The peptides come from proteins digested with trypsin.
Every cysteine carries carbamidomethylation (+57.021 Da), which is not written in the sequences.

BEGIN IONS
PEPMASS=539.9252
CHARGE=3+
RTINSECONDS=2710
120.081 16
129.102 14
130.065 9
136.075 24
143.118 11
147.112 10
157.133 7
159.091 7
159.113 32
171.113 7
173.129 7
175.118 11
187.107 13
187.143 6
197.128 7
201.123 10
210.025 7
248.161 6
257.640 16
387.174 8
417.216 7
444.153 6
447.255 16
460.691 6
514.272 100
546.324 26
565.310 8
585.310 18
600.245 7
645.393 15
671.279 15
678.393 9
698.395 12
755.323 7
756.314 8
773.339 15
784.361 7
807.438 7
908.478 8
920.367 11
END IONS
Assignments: 514.272 -> y5, 585.310 -> y6, 257.640 -> y5^2+, 773.339 -> b7, 698.395 -> y7, 920.367 -> b8, 175.118 -> y1, 756.314 -> b7-NH3, 159.091 -> W immonium, 755.323 -> b7-H2O, 417.216 -> y4
Candidates:
* QLGCGWAM(ox)LAPGNAR [fairly high]
Chemical formula: C68H108N22O20S2; Theoretical neutral mass: 1616.7552 Da; Mass error: -0.9 ppm; Bond coverage: 6 of 14; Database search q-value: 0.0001; Protein match: Scavenger receptor cysteine-rich domain-containing protein DMBT1 (DMBT1, Q9UGM3); Protein positions: 534-548; Protein's organism: Homo sapiens; Residues whose order the peaks leave open: Q1-A7, G12-A14